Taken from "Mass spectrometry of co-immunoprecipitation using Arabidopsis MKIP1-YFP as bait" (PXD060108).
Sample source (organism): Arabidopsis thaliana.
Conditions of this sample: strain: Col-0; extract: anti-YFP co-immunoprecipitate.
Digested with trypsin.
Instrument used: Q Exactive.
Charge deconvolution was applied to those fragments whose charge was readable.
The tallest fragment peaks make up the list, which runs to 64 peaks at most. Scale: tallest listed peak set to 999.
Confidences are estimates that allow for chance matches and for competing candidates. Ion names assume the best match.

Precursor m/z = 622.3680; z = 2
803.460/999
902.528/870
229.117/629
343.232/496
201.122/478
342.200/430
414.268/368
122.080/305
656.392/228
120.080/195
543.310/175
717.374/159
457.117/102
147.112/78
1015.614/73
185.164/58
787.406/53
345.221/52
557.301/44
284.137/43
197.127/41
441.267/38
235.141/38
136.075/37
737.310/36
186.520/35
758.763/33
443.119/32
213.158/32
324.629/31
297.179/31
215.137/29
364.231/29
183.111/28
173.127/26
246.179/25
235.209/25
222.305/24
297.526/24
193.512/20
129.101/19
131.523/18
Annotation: 147.112 is y1, 246.179 is y2, 343.232 is y3, 414.268 is y4, 543.310 is y5, 656.392 is y6, 803.460 is y7, 902.528 is y8, 1015.614 is y9, 229.117 is b2, 342.200 is b3, 441.267 is b4, 129.101 is y1-H2O, 201.122 is a2, 185.164 is internal IV-CO, 197.127 is internal PV, 213.158 is internal IV, 120.080 is imm(F)
Suggested sequence: DLIVFLEAPVK
Est. probability: 99%
Formula: C60H98N12O16
Monoisotopic mass: 1242.7224 Da
Error: -0.7 ppm
Explained intensity: 81%
Cleavages seen: 9 of 10
Residues the ladder does not order: D1-L2